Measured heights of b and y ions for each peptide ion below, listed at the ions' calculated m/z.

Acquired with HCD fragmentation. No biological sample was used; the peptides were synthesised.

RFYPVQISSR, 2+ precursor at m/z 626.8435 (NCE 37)
- 175.119   98 "y1+"
- 262.151   13 "y2+"
- 304.177   11 "b2+"
- 349.183   9 "y3+"
- 393.727   8 "y7++"
- 396.214   9 "b6++"
- 462.267   13 "y4+"
- 467.240   47 "b3+"
- 475.259   12 "y8++"
- 590.326   12 "y5+"
- 663.361   59 "b5+"
- 689.394   8 "y6+"
- 786.447   100 "y7+"
- 791.420   57 "b6+"
- 904.504   15 "b7+"
- 949.510   62 "y8+"
- 991.536   8 "b8+"
- 1078.568   23 "b9+"
- 1096.579   77 "y9+"

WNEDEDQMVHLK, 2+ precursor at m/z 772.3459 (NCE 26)
- 147.113   35 "y1+"
- 260.197   34 "y2+"
- 301.130   55 "b2+"
- 397.256   83 "y3+"
- 430.172   30 "b3+"
- 496.324   20 "y4+"
- 545.199   8 "b4+"
- 622.285   24 "y10++"
- 627.365   30 "y5+"
- 679.306   47 "y11++"
- 870.450   59 "y7+"
- 999.493   38 "y8+"
- 1114.520   79 "y9+"
- 1243.562   100 "y10+"
- 1357.605   26 "y11+"

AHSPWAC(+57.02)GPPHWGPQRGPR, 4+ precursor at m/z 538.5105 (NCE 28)
- 175.119   2 "y1+"
- 209.103   92 "b2+"
- 272.172   1 "y2+"
- 290.137   2 "b5++"
- 296.135   47 "b3+"
- 325.656   4 "b6++"
- 329.193   1 "y3+"
- 364.193   1 "y9+++"
- 384.217   5 "y7++"
- 396.544   1 "y10+++"
- 405.671   2 "b7++"
- 428.895   15 "y11+++"
- 434.182   2 "b8++"
- 447.902   10 "y12+++"
- 477.257   8 "y8++"
- 501.246   11 "y13+++"
- 524.925   5 "y14+++"
- 545.786   6 "y9++"
- 579.267   6 "b5+"
- 586.951   12 "y15+++"
- 594.313   33 "y10++"
- 619.302   100 "y16+++"
- 642.839   27 "y11++"
- 648.313   62 "y17+++"
- 650.305   7 "b6+"
- 671.350   39 "y12++"
- 751.365   34 "y13++"
- 786.884   41 "y14++"
- 867.357   4 "b8+"
- 879.923   15 "y15++"
- 928.450   2 "y16++"

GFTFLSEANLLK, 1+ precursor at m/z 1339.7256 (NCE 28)
- 260.197   8 "y2+"
- 487.324   40 "y4+"
- 558.361   52 "y5+"
- 566.297   18 "b5+"
- 687.404   17 "y6+"
- 774.436   50 "y7+"
- 782.372   17 "b7+"
- 853.409   30 "b8+"
- 967.452   33 "b9+"
- 1034.588   16 "y9+"
- 1080.536   100 "b10+"
- 1135.636   16 "y10+"
- 1193.620   33 "b11+"

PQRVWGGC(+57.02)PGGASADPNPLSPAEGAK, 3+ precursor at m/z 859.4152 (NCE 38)
- 147.113   16 "y1+"
- 218.150   4 "y2+"
- 226.119   24 "b2+"
- 275.171   27 "y3+"
- 382.220   21 "b3+"
- 404.214   18 "y4+"
- 435.240   8 "y9++"
- 471.224   10 "b8++"
- 475.251   14 "y5+"
- 481.288   12 "b4+"
- 548.261   7 "b10++"
- 572.304   100 "y6+"
- 576.772   4 "b11++"
- 598.301   7 "y12++"
- 659.336   50 "y7+"
- 667.367   11 "b5+"
- 724.389   10 "b6+"
- 772.420   11 "y8+"
- 781.410   12 "b7+"
- 869.473   58 "y9+"
- 941.441   26 "b8+"
- 983.516   8 "y10+"
- 1080.568   24 "y11+"
- 1095.515   5 "b10+"
- 1152.537   7 "b11+"
- 1195.595   10 "y12+"
- 1353.664   7 "y14+"
- 1424.702   6 "y15+"
- 1496.670   17 "b15+"

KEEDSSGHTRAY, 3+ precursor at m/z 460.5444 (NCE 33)
- 324.167   37 "y5++"
- 352.677   23 "y6++"
- 396.193   16 "y7++"
- 409.219   21 "y3+"
- 439.709   62 "y8++"
- 497.223   29 "y9++"
- 502.214   10 "b4+"
- 510.267   100 "y4+"
- 561.744   27 "y10++"
- 626.265   45 "y11++"
- 647.326   43 "y5+"
- 704.347   57 "y6+"
- 791.379   27 "y7+"
- 878.411   29 "y8+"
- 993.438   21 "y9+"

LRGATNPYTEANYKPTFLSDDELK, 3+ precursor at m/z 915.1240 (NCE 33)
- 147.113   49 "y1+"
- 260.197   38 "y2+"
- 355.701   6 "b7++"
- 389.239   10 "y3+"
- 437.233   8 "b8++"
- 487.756   21 "b9++"
- 499.299   14 "b5+"
- 504.266   27 "y4+"
- 552.278   18 "b10++"
- 587.796   6 "b11++"
- 613.342   52 "b6+"
- 619.293   9 "y5+"
- 644.818   6 "b12++"
- 646.840   8 "y11++"
- 706.325   34 "y6+"
- 726.349   15 "b13++"
- 819.409   16 "y7+"
- 873.458   15 "b8+"
- 966.478   25 "y8+"
- 974.505   31 "b9+"
- 1067.526   15 "y9+"
- 1103.548   25 "b10+"
- 1164.578   100 "y10+"
- 1174.585   27 "b11+"
- 1178.066   11 "b21++"
- 1242.588   9 "b22++"
- 1288.628   30 "b12+"
- 1292.673   15 "y11+"
- 1451.691   21 "b13+"
- 1579.786   9 "b14+"

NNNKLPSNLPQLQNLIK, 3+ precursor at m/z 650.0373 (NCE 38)
- 147.113   24 "y1+"
- 229.093   35 "b2+"
- 260.197   14 "y2+"
- 343.136   13 "b3+"
- 373.281   8 "y3+"
- 441.725   2 "b8++"
- 471.231   20 "b4+"
- 477.293   29 "y8++"
- 487.324   20 "y4+"
- 584.315   59 "b5+"
- 615.382   16 "y5+"
- 681.368   3 "b6+"
- 728.466   37 "y6+"
- 768.400   10 "b7+"
- 856.525   24 "y7+"
- 882.443   25 "b8+"
- 953.578   100 "y8+"
- 995.527   4 "b9+"
- 1364.790   3 "y12+"

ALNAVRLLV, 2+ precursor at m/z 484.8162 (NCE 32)
- 118.086   7 "y1+"
- 185.128   21 "b2+"
- 231.170   3 "y2+"
- 299.171   11 "b3+"
- 313.193   5 "b6++"
- 344.254   1 "y3+"
- 369.735   1 "b7++"
- 370.208   3 "b4+"
- 392.756   1 "y7++"
- 449.298   1 "y8++"
- 469.277   1 "b5+"
- 500.355   13 "y4+"
- 599.424   28 "y5+"
- 625.378   7 "b6+"
- 670.461   31 "y6+"
- 738.462   12 "b7+"
- 784.504   100 "y7+"
- 851.546   4 "b8+"
- 897.588   2 "y8+"